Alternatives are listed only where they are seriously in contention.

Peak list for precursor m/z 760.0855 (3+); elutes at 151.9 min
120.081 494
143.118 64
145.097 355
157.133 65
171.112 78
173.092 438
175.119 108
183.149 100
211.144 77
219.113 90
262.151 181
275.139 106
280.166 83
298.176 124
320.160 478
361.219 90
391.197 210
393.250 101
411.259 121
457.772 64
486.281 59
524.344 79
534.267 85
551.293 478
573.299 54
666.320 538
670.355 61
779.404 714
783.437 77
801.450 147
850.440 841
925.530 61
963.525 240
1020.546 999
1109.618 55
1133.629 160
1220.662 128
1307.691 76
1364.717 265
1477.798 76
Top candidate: TAFAPLSLLGSSLGLALDW(+3.99)VSR (90%)
Theoretical neutral mass: 2277.2369 Da | Precursor mass error: -1.0 ppm | Intensity explained: 93% | Cleavages seen: 17 of 21 | Source protein: Low-density lipoprotein receptor-related protein 2 (Lrp2, A2ARV4) | Location: 1813-1834 | Observed mass: 2277.235 Da
What each peak is:
* 175.119 = y1
* 262.151 = y2
* 361.219 = y3
* 551.293 = y4
* 666.320 = y5
* 779.404 = y6
* 850.440 = y7
* 963.525 = y8
* 1020.546 = y9
* 1133.629 = y10
* 1220.662 = y11
* 1307.691 = y12
* 1364.717 = y13
* 1477.798 = y14
* 173.092 = b2
* 320.160 = b3
* 391.197 = b4
* 801.450 = b8
* 534.267 = y4-NH3
* 670.355 = b7-H2O
* 783.437 = b8-H2O
* 145.097 = a2
* 143.118 = internal-LG-CO
* 171.112 = internal-LG
* 183.149 = internal-PL-CO
* 211.144 = internal-PL
* 219.113 = internal-AF
* 280.166 = internal-PLS-H2O
* 298.176 = internal-PLS
* 411.259 = internal-PLSL
* 524.344 = internal-PLSLL
* 120.081 = F immonium

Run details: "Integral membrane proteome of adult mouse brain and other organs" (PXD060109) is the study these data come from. The analysed material came from Mus musculus. The sample: genotype: wild type; material: kidney; extract: integral membrane fraction (carbonate-extracted); time: adult. Protease used: trypsin.